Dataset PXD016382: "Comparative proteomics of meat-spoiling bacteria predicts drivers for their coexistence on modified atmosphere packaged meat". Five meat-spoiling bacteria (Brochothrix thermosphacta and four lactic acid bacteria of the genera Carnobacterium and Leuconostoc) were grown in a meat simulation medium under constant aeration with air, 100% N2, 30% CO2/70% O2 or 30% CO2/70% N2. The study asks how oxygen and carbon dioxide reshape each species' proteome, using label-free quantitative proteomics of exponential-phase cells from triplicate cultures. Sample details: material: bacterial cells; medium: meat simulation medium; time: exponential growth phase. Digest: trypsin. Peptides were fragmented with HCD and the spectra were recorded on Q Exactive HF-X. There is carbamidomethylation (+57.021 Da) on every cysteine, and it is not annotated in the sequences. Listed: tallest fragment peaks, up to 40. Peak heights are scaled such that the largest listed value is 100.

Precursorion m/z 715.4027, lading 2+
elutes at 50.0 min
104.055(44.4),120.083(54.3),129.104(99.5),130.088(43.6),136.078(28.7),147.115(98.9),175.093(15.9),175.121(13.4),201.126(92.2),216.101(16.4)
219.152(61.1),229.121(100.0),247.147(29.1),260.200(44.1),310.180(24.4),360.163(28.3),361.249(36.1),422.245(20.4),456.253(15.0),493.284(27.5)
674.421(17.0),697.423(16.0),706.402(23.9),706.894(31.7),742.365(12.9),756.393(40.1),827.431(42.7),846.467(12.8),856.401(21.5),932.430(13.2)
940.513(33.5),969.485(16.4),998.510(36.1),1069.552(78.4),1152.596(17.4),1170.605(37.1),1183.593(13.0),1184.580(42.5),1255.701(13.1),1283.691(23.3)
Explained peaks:
* 129.104 = y1-H2O
* 130.088 = y1-NH3
* 147.115 = y1
* 260.200 = y2
* 361.249 = y3
* 674.421 = y6
* 706.402 = prec-H2O++
* 706.894 = prec-NH3++
* 756.393 = b6
* 827.431 = b7
* 846.467 = y8
* 940.513 = b8
* 1069.552 = b9
* 1152.596 = b10-H2O
* 1170.605 = b10
* 1255.701 = a11
* 1283.691 = b11
Assignment: RLQWGDALETLK
Est. probability: 99%
Modifications: none
Elemental formula: C64H104N18O19
Precursor error: +12.8 ppm
Intensity explained: 48%
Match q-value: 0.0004